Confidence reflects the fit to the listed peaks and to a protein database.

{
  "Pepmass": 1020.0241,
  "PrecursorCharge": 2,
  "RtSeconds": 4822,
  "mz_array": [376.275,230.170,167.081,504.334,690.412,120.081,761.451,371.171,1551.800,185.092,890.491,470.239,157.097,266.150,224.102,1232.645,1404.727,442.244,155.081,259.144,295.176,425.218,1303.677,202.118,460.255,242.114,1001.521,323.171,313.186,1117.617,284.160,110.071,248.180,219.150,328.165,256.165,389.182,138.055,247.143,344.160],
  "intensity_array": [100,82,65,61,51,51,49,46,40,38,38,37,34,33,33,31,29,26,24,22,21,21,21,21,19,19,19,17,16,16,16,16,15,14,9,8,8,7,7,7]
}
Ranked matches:
1. FGPSVFTADVQEAWQK(tmt) [99%]
Modified residues: a TMT 6/10/11-plex tag on K16
Formula: C92[13C]4H140N21[15N]O27
Calculated mass: 2038.0363 Da
Error: -1.3 ppm
Intensity explained: 81%
Precursor neutral mass: 2038.034 Da
Residues the ladder does not order: F1-S4, V10-Q11
Peak annotations: imm. F at 120.081; internal GP at 155.081; internal PS-CO at 157.097; internal PS-H2O at 167.081; internal PS at 185.092; internal VF-CO at 219.150; internal GPS-H2O at 224.102; intact tag at 230.170; internal GPS at 242.114; internal VF at 247.143; internal PSV-H2O at 266.150; internal PSV at 284.160; b4-H2O at 371.171; y1 at 376.275; b4 at 389.182; b5-H2O at 470.239; y2 at 504.334; y3 at 690.412; y4 at 761.451; y5 at 890.491; y6-NH3 at 1001.521; y7 at 1117.617; y8 at 1232.645; y9 at 1303.677; y10 at 1404.727; y11 at 1551.800

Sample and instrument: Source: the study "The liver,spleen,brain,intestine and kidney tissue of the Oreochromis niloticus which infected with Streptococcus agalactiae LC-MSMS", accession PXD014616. Sample source (organism): Oreochromis niloticus niloticus. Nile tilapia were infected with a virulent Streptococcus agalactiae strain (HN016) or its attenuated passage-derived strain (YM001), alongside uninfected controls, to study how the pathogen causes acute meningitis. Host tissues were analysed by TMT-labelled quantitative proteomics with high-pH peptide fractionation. The digest was prepared with trypsin. Fragmentation: HCD; instrument: Q Exactive.